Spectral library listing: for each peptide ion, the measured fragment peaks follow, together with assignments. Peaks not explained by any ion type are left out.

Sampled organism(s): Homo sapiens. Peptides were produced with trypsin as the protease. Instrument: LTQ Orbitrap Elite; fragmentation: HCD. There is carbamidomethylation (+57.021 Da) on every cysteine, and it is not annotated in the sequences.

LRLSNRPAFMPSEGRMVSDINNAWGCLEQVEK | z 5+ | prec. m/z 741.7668
[
120.081 ... 71 Imm-F
129.102 ... 84 y1-H2O
130.086 ... 56 y1-NH3
133.043 ... 55 Imm-C(cam)
147.113 ... 110 y1
159.091 ... 999 Imm-W
201.123 ... 59 LS internal
218.058 ... 62 GC internal
229.093 ... 63 NN internal
276.156 ... 99 y2
370.730 ... 78 b6²⁺
375.224 ... 91 y3
503.280 ... 134 y4
566.258 ... 73 y9-NH3²⁺
574.772 ... 67 y9²⁺
593.828 ... 97 b10²⁺
632.327 ... 210 y5
648.340 ... 70 b17³⁺
715.694 ... 838 b19³⁺
745.407 ... 151 y6
750.392 ... 67 b13²⁺
753.389 ... 285 b20³⁺
791.406 ... 766 b21³⁺
829.422 ... 783 b22³⁺
853.102 ... 850 b23³⁺
905.441 ... 181 y7
962.460 ... 870 y8
1148.541 ... 465 y9
]
Match probability: 99%

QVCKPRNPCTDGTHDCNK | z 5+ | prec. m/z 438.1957
[
129.102 ... 999 y1-H2O
130.087 ... 158 y1-NH3
133.043 ... 298 Imm-C(cam)
147.113 ... 201 y1
337.137 ... 159 y5²⁺
368.201 ... 129 PRN internal
416.173 ... 275 y7²⁺
421.183 ... 90 y3
433.227 ... 221 b7-H2O²⁺
433.719 ... 577 b7-NH3²⁺
435.502 ... 89 y11³⁺
435.834 ... 99 y11³⁺ 13C
473.685 ... 171 y8²⁺
490.761 ... 299 b8²⁺
515.698 ... 88 y9-NH3²⁺
524.211 ... 185 y9²⁺
536.212 ... 150 y4
557.899 ... 132 y14³⁺
673.270 ... 96 y5
831.335 ... 70 y7
866.422 ... 69 b7-NH3
]
Match probability: 99%

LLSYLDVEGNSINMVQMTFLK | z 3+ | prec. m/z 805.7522
[
120.081 ... 619 Imm-F
129.102 ... 307 y1-H2O
130.086 ... 131 y1-NH3
136.075 ... 410 Imm-Y
147.113 ... 277 y1
173.128 ... 146 LS-CO internal
199.180 ... 839 a2
201.123 ... 193 LS internal
223.107 ... 366 SY-CO internal
227.175 ... 718 b2
228.133 ... 160 IN internal
231.113 ... 142 TF-H2O internal
246.089 ... 117 NM internal
249.122 ... 132 TF internal
251.102 ... 289 SY internal
259.102 ... 128 GNS internal
260.197 ... 197 y2
296.195 ... 134 b3-H2O
314.206 ... 204 b3
345.156 ... 193 NMV internal
364.184 ... 237 LSY internal
392.181 ... 148 YLD internal
407.266 ... 216 y3
459.258 ... 260 b4-H2O
508.309 ... 431 y4
639.350 ... 386 y5
705.378 ... 153 b6
749.397 ... 196 y6-H2O
750.384 ... 357 y6-NH3
767.412 ... 802 y6
866.477 ... 607 y7
933.490 ... 153 b8
997.520 ... 426 y8
1111.565 ... 999 y9
1174.550 ... 181 b11-NH3
1224.651 ... 182 y10
]
Match probability: 99%

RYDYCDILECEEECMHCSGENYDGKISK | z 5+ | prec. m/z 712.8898
[
129.102 ... 127 y1-H2O
133.043 ... 144 Imm-C(cam)
136.075 ... 183 Imm-Y
147.112 ... 58 y1
201.123 ... 58 IS internal
215.139 ... 183 LE-CO internal
234.145 ... 100 y2
243.134 ... 108 LE internal
259.093 ... 47 EE internal
262.086 ... 78 EC-CO internal
272.069 ... 140 EC-H2O internal
276.064 ... 49 CD internal
290.081 ... 115 EC internal
347.226 ... 54 y3
401.111 ... 79 ECE-H2O internal
419.125 ... 57 ECE internal
435.199 ... 156 b3
532.345 ... 124 y5
598.260 ... 151 b4
647.376 ... 121 y6
747.834 ... 102 y13²⁺
758.295 ... 53 b5
778.305 ... 75 y19³⁺
810.431 ... 70 y7
873.318 ... 999 b6
893.366 ... 86 y15²⁺
924.470 ... 64 y8
949.374 ... 49 y16-NH3²⁺
957.888 ... 65 y16²⁺
958.395 ... 114 y16²⁺ 13C
986.404 ... 402 b7
1022.413 ... 128 y17²⁺
1086.936 ... 87 y18²⁺
1099.499 ... 70 b8
1158.451 ... 48 y19-NH3²⁺
1166.953 ... 73 y19²⁺
1167.456 ... 121 y19²⁺ 13C
]
Match probability: 99%

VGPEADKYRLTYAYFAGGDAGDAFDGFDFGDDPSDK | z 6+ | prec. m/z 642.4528
[
120.081 ... 999 Imm-F
129.065 ... 25 AG internal
129.102 ... 27 a2
136.075 ... 126 Imm-Y
147.113 ... 16 y1
173.055 ... 29 GD internal
177.102 ... 40 GF-CO internal
205.097 ... 20 GF internal
227.101 ... 27 PE internal
230.077 ... 47 GGD internal
235.106 ... 57 YA internal
244.092 ... 48 GDA internal
262.138 ... 25 y2
263.103 ... 64 FD internal
298.138 ... 17 PEA internal
300.117 ... 34 DPS internal
301.114 ... 54 AGGD internal
320.123 ... 57 FDG internal
349.169 ... 42 y3
435.149 ... 48 DGFD internal
440.681 ... 17 y8²⁺
446.224 ... 243 y4
561.257 ... 58 y5
676.272 ... 46 y6
697.355 ... 34 b7
732.878 ... 112 b13²⁺
733.305 ... 153 y7
814.407 ... 162 b14²⁺
814.910 ... 209 b14²⁺ 13C
880.366 ... 75 y8
887.948 ... 109 b15²⁺
923.455 ... 45 b16²⁺
951.985 ... 16 b17²⁺
995.396 ... 64 y9
1037.993 ... 31 b19²⁺
1038.497 ... 76 b19²⁺ 13C
1073.495 ... 15 b20²⁺
1159.536 ... 18 b22²⁺
1199.505 ... 26 y11
]
Match probability: 99%